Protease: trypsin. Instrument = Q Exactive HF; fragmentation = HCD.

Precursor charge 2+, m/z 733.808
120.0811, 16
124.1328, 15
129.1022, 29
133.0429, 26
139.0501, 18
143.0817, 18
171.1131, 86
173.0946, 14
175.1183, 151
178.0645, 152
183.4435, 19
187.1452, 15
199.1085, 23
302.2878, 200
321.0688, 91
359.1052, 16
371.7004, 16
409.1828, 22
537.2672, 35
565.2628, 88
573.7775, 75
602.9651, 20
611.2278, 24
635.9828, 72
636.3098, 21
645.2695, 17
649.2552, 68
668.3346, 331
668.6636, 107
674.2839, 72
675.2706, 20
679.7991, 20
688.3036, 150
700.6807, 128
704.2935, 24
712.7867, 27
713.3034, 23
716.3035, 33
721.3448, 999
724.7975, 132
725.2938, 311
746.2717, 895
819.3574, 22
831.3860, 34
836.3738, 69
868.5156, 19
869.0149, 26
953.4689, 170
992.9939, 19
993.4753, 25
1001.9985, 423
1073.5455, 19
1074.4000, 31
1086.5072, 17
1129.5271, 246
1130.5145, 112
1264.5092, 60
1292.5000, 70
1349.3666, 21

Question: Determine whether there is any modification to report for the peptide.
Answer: Yes, it is modified: carbamidomethylation on C1, carbamidomethylation on C2 and carbamidomethylation on C9.

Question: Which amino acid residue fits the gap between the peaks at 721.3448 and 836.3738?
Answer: The interval measures 115.0290 and matches aspartate (D), residue mass 115.0269.

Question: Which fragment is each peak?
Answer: y1+ +R = 175.1183, y6+ = 721.3448, y7+ +D = 836.3738, y10++ +PGR = 573.7775, b2+ +C[Carbamidomethyl]C[Carbamidomethyl] = 321.0688, b6+ = 746.2717, b9+ +PAC[Carbamidomethyl] = 1074.4000, b10++ +F = 611.2278, b11+ +A = 1292.5000, y10-NH3+ = 1129.5271, y10-NH3++ = 565.2628, a1+ = 133.0429, a11+ = 1264.5092, precursor-H2O++ = 724.7975, precursor-NH3++ = 725.2938, imm F = 120.0811

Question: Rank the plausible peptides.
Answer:
1) C[Carbamidomethyl]C[Carbamidomethyl]PGRDPAC[Carbamidomethyl]FAR (near certain)

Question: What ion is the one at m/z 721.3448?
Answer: The annotation at m/z 721.3448 is y6+, which stands for the last 6 residues (PACFAR), charge 1+.

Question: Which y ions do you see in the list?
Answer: y1, y6, y7 and y10.